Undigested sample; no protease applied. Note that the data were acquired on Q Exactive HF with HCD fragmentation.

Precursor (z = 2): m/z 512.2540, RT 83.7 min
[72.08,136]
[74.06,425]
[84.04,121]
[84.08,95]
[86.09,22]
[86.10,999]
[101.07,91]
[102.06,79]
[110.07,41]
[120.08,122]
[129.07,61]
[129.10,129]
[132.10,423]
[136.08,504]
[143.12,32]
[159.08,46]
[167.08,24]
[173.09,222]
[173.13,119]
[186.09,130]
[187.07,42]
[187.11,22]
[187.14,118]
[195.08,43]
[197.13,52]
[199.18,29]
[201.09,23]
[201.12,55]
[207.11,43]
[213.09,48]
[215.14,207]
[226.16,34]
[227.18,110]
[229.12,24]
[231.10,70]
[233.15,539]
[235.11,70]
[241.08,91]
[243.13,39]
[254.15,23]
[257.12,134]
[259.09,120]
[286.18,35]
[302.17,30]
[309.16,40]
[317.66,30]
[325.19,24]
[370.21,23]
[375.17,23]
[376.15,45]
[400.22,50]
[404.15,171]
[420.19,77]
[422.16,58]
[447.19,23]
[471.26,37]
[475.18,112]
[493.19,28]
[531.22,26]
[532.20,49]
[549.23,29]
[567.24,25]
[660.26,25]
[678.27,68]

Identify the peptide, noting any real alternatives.
EEYAGQITL - 0.99

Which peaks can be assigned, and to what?
132.10 (y1); 233.15 (y2); 259.09 (b2); 422.16 (b3); 493.19 (b4); 678.27 (b6); 215.14 (y2-H2O); 241.08 (b2-H2O); 404.15 (b3-H2O); 475.18 (b4-H2O); 532.20 (b5-H2O); 660.26 (b6-H2O); 102.06 (a1); 231.10 (a2); 129.07 (int AG); 186.09 (int GQ); 207.11 (int YA-CO); 235.11 (int YA); 257.12 (int AGQ); 370.21 (int AGQI); 400.22 (int GQIT); 420.19 (int YAGQ); 74.06 (Imm-T); 84.04 (Imm-E-H2O); 86.10 (Imm-L/I); 101.07 (Imm-Q); 136.08 (Imm-Y)

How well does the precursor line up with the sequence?
The computed m/z is 512.2533; the error is therefore +1.4 ppm.

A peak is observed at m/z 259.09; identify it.
The annotation at m/z 259.09 is b2, which stands for the first 2 residues (EE), charge 1+.